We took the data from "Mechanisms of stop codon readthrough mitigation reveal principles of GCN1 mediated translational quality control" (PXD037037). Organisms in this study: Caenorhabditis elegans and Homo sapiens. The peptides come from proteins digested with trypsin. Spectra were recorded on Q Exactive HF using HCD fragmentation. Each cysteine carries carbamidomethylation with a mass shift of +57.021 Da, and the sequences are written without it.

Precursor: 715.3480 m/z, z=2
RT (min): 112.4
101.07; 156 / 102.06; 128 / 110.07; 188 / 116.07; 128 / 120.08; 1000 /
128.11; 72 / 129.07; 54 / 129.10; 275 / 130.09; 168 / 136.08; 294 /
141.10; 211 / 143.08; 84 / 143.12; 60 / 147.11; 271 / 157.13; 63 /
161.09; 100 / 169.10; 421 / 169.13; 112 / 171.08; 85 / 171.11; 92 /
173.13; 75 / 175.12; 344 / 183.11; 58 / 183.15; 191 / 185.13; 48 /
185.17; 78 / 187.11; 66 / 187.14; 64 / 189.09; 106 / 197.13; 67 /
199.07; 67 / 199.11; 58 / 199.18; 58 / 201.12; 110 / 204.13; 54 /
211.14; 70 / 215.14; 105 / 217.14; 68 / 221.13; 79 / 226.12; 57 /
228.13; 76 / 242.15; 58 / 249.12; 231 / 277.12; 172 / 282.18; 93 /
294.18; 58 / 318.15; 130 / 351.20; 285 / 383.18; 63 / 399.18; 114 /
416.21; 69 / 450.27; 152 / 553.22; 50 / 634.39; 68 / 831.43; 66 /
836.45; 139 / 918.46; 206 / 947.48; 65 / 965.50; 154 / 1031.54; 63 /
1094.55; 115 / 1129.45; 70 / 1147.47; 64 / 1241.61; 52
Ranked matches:
- STFEESDALVGFK (99%)
Modifications: none | Monoisotopic mass: 1428.6773 Da | Precursor error: +2.9 ppm | Share of listed intensity explained: 40% | Backbone bonds with an ion: 9 of 12 | Protein: diacylglycerol cholinephosphotransferase (cept-2, G5EC25) | Protein positions: 29-41 | Organism: Caenorhabditis elegans | Measured neutral mass: 1428.681 Da | Order not fixed by the main ion series: S1-T2, S6-D7, A8-L9
Fragment annotation: y1 at 147.11, y2 at 294.18, y3 at 351.20, y4 at 450.27, y6 at 634.39, y8 at 836.45, y9 at 965.50, y10 at 1094.55, y11 at 1241.61, b2 at 189.09, y1-H2O at 129.10, y1-NH3 at 130.09, y9-H2O at 947.48, b2-H2O at 171.08, b3-H2O at 318.15, a2 at 161.09, imm E at 102.06, imm F at 120.08